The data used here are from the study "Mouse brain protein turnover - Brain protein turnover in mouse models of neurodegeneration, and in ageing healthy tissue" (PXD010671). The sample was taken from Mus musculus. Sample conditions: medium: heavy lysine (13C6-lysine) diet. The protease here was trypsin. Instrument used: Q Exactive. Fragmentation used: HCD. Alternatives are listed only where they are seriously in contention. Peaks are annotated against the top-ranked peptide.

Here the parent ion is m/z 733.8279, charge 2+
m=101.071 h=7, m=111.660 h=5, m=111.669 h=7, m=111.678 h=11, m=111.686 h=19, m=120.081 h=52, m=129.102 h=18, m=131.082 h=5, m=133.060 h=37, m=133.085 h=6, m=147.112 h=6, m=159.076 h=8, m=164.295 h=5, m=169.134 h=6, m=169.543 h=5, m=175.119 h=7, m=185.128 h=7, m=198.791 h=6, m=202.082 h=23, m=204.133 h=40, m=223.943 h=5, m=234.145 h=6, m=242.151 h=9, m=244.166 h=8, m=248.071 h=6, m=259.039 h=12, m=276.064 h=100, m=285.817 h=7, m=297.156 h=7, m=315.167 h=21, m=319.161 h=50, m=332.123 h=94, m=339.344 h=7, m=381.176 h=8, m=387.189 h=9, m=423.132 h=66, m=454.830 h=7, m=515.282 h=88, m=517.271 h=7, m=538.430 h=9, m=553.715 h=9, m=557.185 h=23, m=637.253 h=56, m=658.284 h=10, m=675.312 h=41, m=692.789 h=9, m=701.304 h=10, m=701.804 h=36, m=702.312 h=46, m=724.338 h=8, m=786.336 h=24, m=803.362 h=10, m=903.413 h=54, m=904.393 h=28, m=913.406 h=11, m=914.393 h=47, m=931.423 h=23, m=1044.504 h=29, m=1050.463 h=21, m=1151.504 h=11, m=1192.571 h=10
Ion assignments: y1+ (147.112) | y2+ (204.133) | y3+ (319.161) | y5+ (515.282) | y6+ (675.312) | y7+ (803.362) | y8+ (931.423) | y9+ (1044.504) | b2+ (276.064) | b3+ (423.132) | y1-H2O+ (129.102) | y6-NH3+ (658.284) | y7-NH3+ (786.336) | y8-NH3+ (914.393) | a2+ (248.071) | internal LQ (242.151) | Q immonium (101.071) | F immonium (120.081)
Sequence: DC[Carbamidomethyl]FLQQC[Carbamidomethyl]PVDGK
ID confidence: 0.99
Modifications: carbamidomethylation on C2 and carbamidomethylation on C7 | Molecular formula: C61H95N17O21S2 | Monoisotopic mass: 1465.6330 Da | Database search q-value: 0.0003 | Source protein: Adhesion G protein-coupled receptor B1 (Adgrb1, Q3UHD1) | Precursor neutral mass: 1465.641 Da